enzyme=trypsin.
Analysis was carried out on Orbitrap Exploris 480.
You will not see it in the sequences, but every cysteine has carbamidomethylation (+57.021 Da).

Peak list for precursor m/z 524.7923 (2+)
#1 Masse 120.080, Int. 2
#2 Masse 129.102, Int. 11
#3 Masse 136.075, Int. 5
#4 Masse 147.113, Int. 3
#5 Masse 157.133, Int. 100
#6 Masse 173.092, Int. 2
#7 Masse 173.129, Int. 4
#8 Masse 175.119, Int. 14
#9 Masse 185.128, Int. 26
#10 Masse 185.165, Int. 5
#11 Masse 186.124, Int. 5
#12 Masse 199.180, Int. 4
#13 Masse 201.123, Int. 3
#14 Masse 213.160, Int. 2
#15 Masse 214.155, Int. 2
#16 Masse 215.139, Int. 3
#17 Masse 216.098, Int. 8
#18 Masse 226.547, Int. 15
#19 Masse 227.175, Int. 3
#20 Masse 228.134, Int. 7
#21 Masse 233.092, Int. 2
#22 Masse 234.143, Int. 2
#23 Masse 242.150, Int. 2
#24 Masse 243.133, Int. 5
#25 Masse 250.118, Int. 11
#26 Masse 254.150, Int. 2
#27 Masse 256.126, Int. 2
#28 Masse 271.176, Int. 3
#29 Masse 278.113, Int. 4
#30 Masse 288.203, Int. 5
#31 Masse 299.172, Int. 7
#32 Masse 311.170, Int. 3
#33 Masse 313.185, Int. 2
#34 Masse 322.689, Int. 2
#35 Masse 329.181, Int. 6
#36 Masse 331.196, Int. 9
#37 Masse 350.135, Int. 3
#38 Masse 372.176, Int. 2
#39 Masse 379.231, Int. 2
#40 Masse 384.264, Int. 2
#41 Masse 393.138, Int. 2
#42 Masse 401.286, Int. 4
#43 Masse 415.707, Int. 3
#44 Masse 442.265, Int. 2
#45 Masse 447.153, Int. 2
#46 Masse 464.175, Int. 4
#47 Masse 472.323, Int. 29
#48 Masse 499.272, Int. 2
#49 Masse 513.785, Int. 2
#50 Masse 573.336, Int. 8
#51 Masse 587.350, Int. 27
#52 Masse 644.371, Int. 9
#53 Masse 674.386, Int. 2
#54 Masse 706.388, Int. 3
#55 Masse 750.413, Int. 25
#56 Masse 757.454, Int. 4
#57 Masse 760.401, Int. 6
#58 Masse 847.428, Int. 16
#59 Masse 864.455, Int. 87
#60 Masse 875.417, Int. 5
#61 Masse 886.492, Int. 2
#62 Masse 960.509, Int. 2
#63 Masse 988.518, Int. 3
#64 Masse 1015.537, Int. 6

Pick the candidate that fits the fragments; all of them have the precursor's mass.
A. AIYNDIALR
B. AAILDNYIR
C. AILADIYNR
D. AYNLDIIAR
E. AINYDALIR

The answer is E.

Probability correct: 99%
Explained peaks: 136.075 = imm(Y), 157.133 = a2, 175.119 = y1, 185.128 = b2, 199.180 = LI-28 internal, 227.175 = LI internal, 228.134 = IN internal, 250.118 = NY-28 internal, 271.176 = a3, 278.113 = NY internal, 288.203 = y2, 299.172 = b3, 350.135 = YDA internal, 384.264 = y3-17, 393.138 = NYD internal, 401.286 = y3, 464.175 = NYDA internal, 472.323 = y4, 587.350 = y5, 750.413 = y6, 847.428 = y7-17, 864.455 = y7, 960.509 = y8-17